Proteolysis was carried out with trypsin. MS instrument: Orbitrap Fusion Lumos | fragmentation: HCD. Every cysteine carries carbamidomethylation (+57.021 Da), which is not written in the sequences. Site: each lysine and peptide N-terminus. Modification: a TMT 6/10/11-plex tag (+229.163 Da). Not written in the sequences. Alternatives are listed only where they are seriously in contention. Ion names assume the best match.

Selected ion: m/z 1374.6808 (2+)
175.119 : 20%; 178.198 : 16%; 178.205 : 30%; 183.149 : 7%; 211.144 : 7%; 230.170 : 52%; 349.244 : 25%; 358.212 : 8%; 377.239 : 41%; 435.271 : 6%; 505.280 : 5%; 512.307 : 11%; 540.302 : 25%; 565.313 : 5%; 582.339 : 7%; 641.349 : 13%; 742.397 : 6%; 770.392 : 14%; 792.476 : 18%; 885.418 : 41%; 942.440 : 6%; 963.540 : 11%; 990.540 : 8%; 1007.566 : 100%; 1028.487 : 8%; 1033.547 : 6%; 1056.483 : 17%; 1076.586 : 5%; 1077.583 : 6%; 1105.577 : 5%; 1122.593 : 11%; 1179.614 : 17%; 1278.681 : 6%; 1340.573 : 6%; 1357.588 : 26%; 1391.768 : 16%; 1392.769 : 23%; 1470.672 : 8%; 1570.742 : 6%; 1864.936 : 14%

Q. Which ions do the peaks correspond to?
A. 175.119 is y1, 183.149 is internal PI-CO, 211.144 is internal PI, 230.170 is cleaved tag, 349.244 is a1, 358.212 is internal PIF, 377.239 is b1, 435.271 is y3, 505.280 is internal PIFF, 512.307 is a2, 540.302 is b2, 565.313 is y4-NH3, 582.339 is y4, 641.349 is b3, 742.397 is a4, 770.392 is b4, 792.476 is y6, 885.418 is b5, 942.440 is b6, 990.540 is y8-NH3, 1007.566 is y8, 1028.487 is a7, 1056.483 is b7, 1122.593 is y9, 1179.614 is y10, 1278.681 is y11, 1340.573 is b9-NH3, 1357.588 is b9, 1391.768 is y12, 1392.769 is y12 M+1, 1470.672 is b10

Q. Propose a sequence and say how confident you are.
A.
#1 FYTEDGNWDLVGN[Deamidated]NTPIFFIR 0.99

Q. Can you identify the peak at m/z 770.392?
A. The signal at m/z 770.392 is annotated b4: the first 4 residues (FYTE), charge 1+.

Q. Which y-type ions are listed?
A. y1, y3, y4, y6, y8, y9, y10, y11 and y12.